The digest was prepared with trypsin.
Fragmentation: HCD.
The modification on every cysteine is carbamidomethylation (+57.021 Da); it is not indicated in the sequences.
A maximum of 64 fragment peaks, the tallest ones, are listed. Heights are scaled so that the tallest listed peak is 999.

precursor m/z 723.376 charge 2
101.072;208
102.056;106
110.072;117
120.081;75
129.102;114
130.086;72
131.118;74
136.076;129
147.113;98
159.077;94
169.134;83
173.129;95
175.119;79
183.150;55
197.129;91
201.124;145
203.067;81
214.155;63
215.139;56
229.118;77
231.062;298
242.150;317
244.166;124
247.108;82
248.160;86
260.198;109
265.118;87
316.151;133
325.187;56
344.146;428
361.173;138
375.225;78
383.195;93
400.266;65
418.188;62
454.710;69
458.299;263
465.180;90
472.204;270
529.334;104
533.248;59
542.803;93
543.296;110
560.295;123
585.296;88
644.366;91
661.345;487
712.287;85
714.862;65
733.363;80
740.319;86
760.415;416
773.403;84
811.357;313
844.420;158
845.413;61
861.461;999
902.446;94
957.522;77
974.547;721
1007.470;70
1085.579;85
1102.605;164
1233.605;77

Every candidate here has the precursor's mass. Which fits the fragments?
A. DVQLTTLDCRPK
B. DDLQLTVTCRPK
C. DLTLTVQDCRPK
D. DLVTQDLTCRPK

DDLQLTVTCRPK, option B. For the b and y ions, the match counts are 4 for A, 12 for B, 6 for C and 6 for D.

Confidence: 0.99
Marked peaks: 101.072 Imm-Q; 129.102 y1-H2O; 130.086 y1-NH3; 147.113 y1; 173.129 int TV-CO; 197.129 int LT-H2O; 201.124 int TV; 203.067 a2; 214.155 int LQ-CO; 215.139 int LT; 229.118 int DL; 231.062 b2; 242.150 int LQ; 244.166 y2; 316.151 a3; 344.146 b3; 400.266 y3; 418.188 int TCR; 472.204 b4; 542.803 y9-H2O 2+; 543.296 y9-NH3 2+; 560.295 y4; 661.345 y5; 714.862 precursor-NH3 2+; 760.415 y6; 861.461 y7; 957.522 y8-NH3; 974.547 y8; 1085.579 y9-NH3; 1102.605 y9
Probably co-isolated: VSSAHEEAPVADAEEDAPLTK/3 at m/z 722.68, with 248.160 y2; 458.299 y4; 529.334 y5; 644.366 y6; 740.319 b7; 773.403 y7; 811.357 b8; 902.446 y8